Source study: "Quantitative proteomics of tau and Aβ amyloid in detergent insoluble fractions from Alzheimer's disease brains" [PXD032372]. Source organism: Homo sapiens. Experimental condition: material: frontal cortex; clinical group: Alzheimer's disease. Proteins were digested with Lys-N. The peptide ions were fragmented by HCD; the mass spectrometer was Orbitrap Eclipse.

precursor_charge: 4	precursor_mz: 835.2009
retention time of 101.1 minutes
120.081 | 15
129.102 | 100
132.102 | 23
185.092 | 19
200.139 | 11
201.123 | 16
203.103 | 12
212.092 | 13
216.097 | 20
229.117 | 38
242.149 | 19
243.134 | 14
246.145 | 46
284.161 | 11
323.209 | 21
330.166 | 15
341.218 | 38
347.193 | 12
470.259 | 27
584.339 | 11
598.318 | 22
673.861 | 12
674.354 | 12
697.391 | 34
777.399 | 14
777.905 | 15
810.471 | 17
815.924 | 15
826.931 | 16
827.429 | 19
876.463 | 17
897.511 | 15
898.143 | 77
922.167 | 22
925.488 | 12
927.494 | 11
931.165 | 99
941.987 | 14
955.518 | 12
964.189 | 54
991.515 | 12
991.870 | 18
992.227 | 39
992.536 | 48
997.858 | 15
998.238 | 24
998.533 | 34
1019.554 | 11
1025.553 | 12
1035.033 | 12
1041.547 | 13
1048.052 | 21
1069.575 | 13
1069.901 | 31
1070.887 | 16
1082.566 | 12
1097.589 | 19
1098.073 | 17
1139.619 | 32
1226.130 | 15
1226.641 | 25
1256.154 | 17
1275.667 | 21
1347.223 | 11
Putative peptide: [Acetyl]-AKVEQVLSLEPQHELKFRGPFTDVVTTNL
Reliability: 99%
Mods: acetylation on the N-terminus
Calculated monoisotopic mass: 3336.7718 Da
Precursor error: +0.8 ppm
Matched intensity: 56%
Protein's organism: Homo sapiens
Precursor neutral mass: 3336.774 Da
Ion assignments: 132.102 (y1); 246.145 (y2); 347.193 (y3); 242.149 (b2); 341.218 (b3); 470.259 (b4); 598.318 (b5); 697.391 (b6); 810.471 (b7); 897.511 (b8); 1139.619 (b10); 815.924 (b14^2+); 898.143 (b23^3+); 931.165 (b24^3+); 964.189 (b25^3+); 997.858 (b26^3+); 1069.575 (b28^3+); 229.117 (y2-NH3); 330.166 (y3-NH3); 991.515 (y9-H2O); 1256.154 (y22-NH3^2+); 323.209 (b3-H2O); 673.861 (b12-H2O^2+); 674.354 (b12-NH3^2+); 927.494 (b16-H2O^2+); 185.092 (int TT-H2O); 201.123 (int LS); 203.103 (int TT); 216.097 (int TN); 243.134 (int LE); 120.081 (immonium F); 1069.901 (b28^3+ isotope)